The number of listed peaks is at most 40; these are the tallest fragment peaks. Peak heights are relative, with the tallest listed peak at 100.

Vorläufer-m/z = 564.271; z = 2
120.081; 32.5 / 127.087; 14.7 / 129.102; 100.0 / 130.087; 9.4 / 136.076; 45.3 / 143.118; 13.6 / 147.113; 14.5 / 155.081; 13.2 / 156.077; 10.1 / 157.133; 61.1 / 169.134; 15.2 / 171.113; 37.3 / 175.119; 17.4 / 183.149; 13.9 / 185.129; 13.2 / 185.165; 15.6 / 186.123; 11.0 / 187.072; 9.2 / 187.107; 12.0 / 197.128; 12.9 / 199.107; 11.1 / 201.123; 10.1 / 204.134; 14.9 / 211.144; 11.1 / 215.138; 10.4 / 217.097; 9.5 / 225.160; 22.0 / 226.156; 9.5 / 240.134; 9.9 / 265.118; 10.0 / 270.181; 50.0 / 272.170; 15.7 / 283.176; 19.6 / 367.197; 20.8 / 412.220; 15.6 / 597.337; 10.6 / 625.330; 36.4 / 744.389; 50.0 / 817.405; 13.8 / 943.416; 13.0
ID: ALGGEDAFYGK (0.90)
Mods: none; Formula: C51H74N12O17; Theoretical neutral mass: 1126.5295 Da; Backbone bonds with an ion: 4 of 10; Protein: Conidiation protein 6 (AA0117_g11410, A0A177D5G8); Position in protein: 60-70
Peak identities:
imm F	120.081
y(1)-H2O	129.102
y(1)-NH3	130.087
imm Y	136.076
y(1)	147.113
a(2)	157.133
b(2)	185.129
y(2)-H2O	186.123
y(2)-NH3	187.107
y(2)	204.134
y(3)	367.197
y(9)	943.416

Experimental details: Experimental condition: organism: Alternaria alternata; material: resting conidia. Digest: trypsin. The peptides were measured on Q Exactive.